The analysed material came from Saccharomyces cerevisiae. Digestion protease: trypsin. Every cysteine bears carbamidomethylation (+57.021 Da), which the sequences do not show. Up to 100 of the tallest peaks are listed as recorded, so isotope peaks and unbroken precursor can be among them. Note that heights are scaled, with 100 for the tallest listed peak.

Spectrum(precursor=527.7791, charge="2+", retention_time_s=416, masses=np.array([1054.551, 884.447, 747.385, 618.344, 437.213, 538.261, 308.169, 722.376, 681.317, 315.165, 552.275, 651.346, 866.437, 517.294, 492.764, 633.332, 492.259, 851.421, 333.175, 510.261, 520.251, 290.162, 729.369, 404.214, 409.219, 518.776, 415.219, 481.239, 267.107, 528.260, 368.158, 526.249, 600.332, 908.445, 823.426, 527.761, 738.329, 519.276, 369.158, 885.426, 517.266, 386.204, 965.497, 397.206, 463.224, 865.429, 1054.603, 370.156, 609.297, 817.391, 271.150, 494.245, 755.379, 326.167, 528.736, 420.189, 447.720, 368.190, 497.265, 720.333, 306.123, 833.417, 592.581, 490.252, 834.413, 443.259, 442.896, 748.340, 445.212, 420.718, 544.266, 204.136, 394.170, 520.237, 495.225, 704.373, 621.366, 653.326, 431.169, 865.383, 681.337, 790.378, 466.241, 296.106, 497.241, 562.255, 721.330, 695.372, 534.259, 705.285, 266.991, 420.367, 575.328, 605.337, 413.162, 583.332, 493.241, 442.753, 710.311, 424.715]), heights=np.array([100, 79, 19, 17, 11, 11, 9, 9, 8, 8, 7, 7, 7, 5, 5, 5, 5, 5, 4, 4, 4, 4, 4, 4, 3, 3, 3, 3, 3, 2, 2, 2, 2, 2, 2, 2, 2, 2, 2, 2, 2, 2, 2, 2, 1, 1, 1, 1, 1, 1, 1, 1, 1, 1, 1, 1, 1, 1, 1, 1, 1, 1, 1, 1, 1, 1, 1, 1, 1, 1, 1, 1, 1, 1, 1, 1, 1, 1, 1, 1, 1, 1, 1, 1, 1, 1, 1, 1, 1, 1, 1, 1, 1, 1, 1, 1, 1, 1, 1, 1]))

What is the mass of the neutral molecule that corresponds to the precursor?
1053.544 Da, calculated as (m/z − 1.00728) × 2.

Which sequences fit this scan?
AVHETIAEGK
Confidence: almost certain, 99%

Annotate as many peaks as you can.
[(204.136, "y2"), (333.175, "y3"), (404.214, "y4"), (517.294, "y5"), (618.344, "y6"), (747.385, "y7"), (884.447, "y8"), (492.259, "y9++"), (308.169, "b3"), (437.213, "b4"), (538.261, "b5"), (651.346, "b6"), (722.376, "b7"), (851.421, "b8"), (908.445, "b9"), (315.165, "y3-H2O"), (386.204, "y4-H2O"), (600.332, "y6-H2O"), (729.369, "y7-H2O"), (866.437, "y8-H2O"), (965.497, "y9-H2O"), (290.162, "b3-H2O"), (520.251, "b5-H2O"), (633.332, "b6-H2O"), (704.373, "b7-H2O"), (833.417, "b8-H2O"), (409.219, "a4"), (510.261, "a5"), (823.426, "a8"), (518.776, "precursor-H2O++"), (1054.551, "precursor"), (267.107, "internal-HE"), (368.158, "internal-HET"), (415.219, "internal-ETIA"), (481.239, "internal-HETI"), (492.764, "y9++ isotope"), (519.276, "precursor-H2O++ isotope"), (834.413, "b8-H2O isotope")]

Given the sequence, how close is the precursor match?
By calculation the m/z is 527.7800, which means an error of -1.7 ppm.

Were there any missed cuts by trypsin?
No.